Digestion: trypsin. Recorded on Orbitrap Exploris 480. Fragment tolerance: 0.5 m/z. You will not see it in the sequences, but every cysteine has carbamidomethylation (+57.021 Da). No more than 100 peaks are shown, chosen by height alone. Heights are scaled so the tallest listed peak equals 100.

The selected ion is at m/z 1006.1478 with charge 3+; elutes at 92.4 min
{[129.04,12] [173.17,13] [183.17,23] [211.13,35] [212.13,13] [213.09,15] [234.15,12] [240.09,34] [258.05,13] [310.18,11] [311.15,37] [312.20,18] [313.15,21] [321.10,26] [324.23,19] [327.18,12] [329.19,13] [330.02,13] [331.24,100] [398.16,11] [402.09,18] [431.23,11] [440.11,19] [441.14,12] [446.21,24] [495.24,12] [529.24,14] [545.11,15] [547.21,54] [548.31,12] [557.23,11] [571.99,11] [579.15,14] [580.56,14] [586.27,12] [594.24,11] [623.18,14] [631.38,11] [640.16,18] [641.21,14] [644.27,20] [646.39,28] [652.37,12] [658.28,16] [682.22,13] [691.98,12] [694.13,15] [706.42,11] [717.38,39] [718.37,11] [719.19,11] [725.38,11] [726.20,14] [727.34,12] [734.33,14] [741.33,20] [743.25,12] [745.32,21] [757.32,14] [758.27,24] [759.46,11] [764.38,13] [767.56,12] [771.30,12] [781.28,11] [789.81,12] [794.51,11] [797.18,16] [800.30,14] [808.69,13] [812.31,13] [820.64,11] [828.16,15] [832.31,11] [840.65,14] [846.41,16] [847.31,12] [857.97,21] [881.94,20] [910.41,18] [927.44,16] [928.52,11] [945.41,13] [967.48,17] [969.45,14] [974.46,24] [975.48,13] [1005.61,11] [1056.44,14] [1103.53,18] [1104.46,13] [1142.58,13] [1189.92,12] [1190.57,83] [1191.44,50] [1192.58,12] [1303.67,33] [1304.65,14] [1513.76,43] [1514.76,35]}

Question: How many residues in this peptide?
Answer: Number of residues: 28.

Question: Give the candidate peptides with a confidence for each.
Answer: EQASNQTGEQSLETPLLSEQEAVTDPSK
Confidence: near certain, 99%

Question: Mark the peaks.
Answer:
234.15 → y2
331.24 → y3
446.21 → y4
547.21 → y5
646.39 → y6
717.38 → y7
846.41 → y8
974.46 → y9
1103.53 → y10
1190.57 → y11
1303.67 → y12
652.37 → y12++
1513.76 → y14
757.32 → y14++
258.05 → b2
329.19 → b3
658.28 → b6
945.41 → b9
313.15 → y3-H2O
529.24 → y5-H2O
240.09 → b2-H2O
311.15 → b3-H2O
398.16 → b4-H2O
741.33 → b7-H2O
1056.44 → b10-NH3
548.31 → y5 isotope
718.37 → y7 isotope
975.48 → y9 isotope
1104.46 → y10 isotope
1191.44 → y11 isotope
1304.65 → y12 isotope
1514.76 → y14 isotope

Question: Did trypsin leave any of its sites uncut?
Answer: None present.

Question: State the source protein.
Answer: V-type proton ATPase subunit a (LOC101265176, A0A3Q7FE06), residues 160 to 187.

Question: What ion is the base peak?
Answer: At m/z 331.24: y3, corresponding to the last 3 residues (PSK), charge 1+.

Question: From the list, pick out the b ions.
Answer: b2, b3, b6 and b9.